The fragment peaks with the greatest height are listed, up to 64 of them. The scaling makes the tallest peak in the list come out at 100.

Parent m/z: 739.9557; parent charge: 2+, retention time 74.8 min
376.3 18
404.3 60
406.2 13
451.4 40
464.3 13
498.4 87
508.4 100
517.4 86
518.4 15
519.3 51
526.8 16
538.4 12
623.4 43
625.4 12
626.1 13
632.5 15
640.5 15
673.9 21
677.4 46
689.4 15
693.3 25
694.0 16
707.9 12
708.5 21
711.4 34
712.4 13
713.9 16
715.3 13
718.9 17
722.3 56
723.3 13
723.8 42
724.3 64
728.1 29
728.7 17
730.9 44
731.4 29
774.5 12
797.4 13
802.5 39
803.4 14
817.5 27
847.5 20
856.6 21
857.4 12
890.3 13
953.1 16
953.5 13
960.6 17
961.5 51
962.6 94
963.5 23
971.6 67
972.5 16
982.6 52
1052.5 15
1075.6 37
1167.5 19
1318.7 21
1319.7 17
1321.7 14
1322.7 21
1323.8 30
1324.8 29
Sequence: (tmtpro)-VDLGLPEK(tmtpro)
Confidence: confident, 99%
PTMs: a TMTpro tag on the N-terminus and a TMTpro tag on K8 | Chemical formula: C55[13C]14H117N11[15N]4O19 | Theoretical neutral mass: 1477.9001 Da | Bond coverage: 6 of 7 | Organism: Homo sapiens | Observed mass: 1477.897 Da | Order taken from the database: P6-E7
Matched peaks: a1 376.3; b1 404.3; y1 451.4; b2 519.3; y7++ 538.4; b3 632.5; y3 677.4; b4 689.4; precursor-H2O++ 730.9; a5 774.5; b5 802.5; b5 isotope 803.4; y5 847.5; y6 960.6; y7 1075.6

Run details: The sample material stems from Homo sapiens. Conditions of this sample: strain: Ramos; material: cells; extract: streptavidin enrichment of probe-labelled proteins (protein-directed ABPP); method: TMT multiplex, MS3, Orbitrap; multiplexed conditions: DMSO or competitors FWG-1A, FWG-1B, FWG-2A, FWG-2B (50 µM, 3 h) followed by alkyne probes FWG-3A, FWG-3B, FWG-4A, FWG-4B (10 µM, 1 h); fraction: 07. Protein digestion was performed with trypsin. Fragmentation: CID. Expect fragment mass errors of up to 0.5 m/z.